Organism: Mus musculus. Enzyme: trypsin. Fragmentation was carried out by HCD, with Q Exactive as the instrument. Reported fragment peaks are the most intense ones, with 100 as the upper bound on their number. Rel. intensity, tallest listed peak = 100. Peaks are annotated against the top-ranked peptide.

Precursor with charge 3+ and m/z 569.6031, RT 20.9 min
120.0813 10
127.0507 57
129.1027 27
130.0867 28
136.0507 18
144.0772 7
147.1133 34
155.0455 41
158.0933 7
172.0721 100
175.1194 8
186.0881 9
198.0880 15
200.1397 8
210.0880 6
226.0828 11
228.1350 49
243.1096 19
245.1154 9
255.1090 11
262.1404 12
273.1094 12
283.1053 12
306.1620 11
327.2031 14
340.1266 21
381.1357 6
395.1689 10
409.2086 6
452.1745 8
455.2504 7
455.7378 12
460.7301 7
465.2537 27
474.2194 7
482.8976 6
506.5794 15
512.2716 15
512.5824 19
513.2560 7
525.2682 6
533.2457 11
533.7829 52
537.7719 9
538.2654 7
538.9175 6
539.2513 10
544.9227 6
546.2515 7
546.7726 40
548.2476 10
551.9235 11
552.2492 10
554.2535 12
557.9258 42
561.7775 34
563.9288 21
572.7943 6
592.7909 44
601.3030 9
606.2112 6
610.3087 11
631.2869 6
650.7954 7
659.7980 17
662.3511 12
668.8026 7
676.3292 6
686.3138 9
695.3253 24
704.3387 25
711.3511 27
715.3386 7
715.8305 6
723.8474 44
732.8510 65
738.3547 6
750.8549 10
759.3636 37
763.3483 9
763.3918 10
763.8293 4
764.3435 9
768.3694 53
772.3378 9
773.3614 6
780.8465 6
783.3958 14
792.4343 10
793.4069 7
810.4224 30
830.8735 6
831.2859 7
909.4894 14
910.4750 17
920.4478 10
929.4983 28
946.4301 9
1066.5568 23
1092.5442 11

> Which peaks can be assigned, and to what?
- b(2), 172.07
- y(12) 2+, 732.85
- y(13) 2+, 768.37
- y(8) 2+, 533.78
- int. IN, 228.14
- y(12)-H2O 2+, 723.85
- b(2)-NH3, 155.05
- y(13)-H2O 2+, 759.36
- y(1), 147.11
- y(1)-NH3, 130.09
- y(7), 929.50
- y(7) 2+, 465.25
- y(1)-H2O, 129.10
- y(11) 2+, 704.34
- y(8), 1066.56
- b(5)-NH3, 340.13
- prec-NH3 3+, 563.93
- b(3), 243.11
- y(13) 3+, 512.58
- y(2), 262.14
- b(4)-NH3, 283.11
- b(3)-NH3, 226.08
- immonium F, 120.08
- y(6), 792.43
- b(14)-NH3 2+, 772.34
- y(2)-NH3, 245.12
- int. NA, 186.09
- int. IN-CO, 200.14
- int. NA-CO, 158.09
- a(2), 144.08
- y(8)-NH3 2+, 525.27
- y(3), 409.21
- b(14) 2+, 780.85

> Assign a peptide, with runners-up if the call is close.
1) GNAGGM[Oxidation]HHHRINFDK (high, 98%)